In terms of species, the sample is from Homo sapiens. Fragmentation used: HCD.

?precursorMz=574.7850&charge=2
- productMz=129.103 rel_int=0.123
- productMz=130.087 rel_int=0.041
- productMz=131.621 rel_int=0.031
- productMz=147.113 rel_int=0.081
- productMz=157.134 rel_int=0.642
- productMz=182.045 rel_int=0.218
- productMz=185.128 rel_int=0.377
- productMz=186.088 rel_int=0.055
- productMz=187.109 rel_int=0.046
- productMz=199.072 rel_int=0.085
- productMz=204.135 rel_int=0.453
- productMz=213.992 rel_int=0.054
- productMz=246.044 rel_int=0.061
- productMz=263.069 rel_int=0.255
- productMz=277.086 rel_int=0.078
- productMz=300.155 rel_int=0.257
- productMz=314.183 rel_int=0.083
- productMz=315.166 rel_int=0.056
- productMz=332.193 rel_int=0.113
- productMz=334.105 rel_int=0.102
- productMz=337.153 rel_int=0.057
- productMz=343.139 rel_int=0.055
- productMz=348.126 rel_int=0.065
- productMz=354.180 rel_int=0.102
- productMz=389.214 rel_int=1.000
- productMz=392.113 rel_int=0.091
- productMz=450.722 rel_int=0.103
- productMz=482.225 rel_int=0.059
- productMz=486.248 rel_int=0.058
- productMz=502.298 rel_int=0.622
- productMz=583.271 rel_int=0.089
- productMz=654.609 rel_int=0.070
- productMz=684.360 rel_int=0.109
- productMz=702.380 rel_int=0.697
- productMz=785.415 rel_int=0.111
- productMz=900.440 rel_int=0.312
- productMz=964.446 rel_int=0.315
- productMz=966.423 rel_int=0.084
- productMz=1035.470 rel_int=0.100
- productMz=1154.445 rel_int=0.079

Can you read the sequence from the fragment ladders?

Precursor m/z 574.7850, charge 2+, neutral mass 1147.555 Da.

The y series goes from the C-terminus, and its starting value is water plus a proton (19.018):
y1 147.113: +128.095 = K
y2 204.135: +57.022 = G
y3 332.193: +128.058 = Q
y4 389.214: +57.021 = G
y5 502.298: +113.084 = L/I
y7 702.380: +200.082 = a gap that could be A + E
y9 964.446: +262.066 = a gap that could be D + M(+15.99), or M + M
y10 1035.470: +71.024 = A
Interval from the last y ion to the full peptide (MH+): 113.09 = L/I

The b-ion series, read from the N-terminus, with a start of 1.007 (one proton):
b2 185.128: +184.121 = a gap that could be A + L/I
b3 300.155: +115.027 = D

From b 300.155, y 702.380 and the neutral mass: 147.03 = M(+15.99)

Sequence with mass gaps: LADM(ox)[200.082]LGQGK. Read L as L or I.

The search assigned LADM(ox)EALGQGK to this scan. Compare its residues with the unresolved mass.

- EA: calculated 200.080, observed 200.082
Peptide mass: 1147.554 Da (calculated).

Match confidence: high, 99%
Labelled peaks: {"y1-H2O": 129.103, "y1-NH3": 130.087, "y1": 147.113, "a2": 157.134, "b2": 185.128, "internal-GQ": 186.088, "y2-NH3": 187.109, "y2": 204.135, "internal-DM(ox)": 263.069, "internal-M(ox)E": 277.086, "b3": 300.155, "y3-H2O": 314.183, "y3-NH3": 315.166, "y3": 332.193, "internal-ADM(ox)": 334.105, "y4": 389.214, "internal-DM(ox)E": 392.113, "y5": 502.298, "b6-CH4SO": 583.271, "y7-H2O": 684.360, "y7": 702.380, "y8-CH4SO": 785.415, "y9-CH4SO": 900.440, "y9": 964.446, "y10": 1035.470}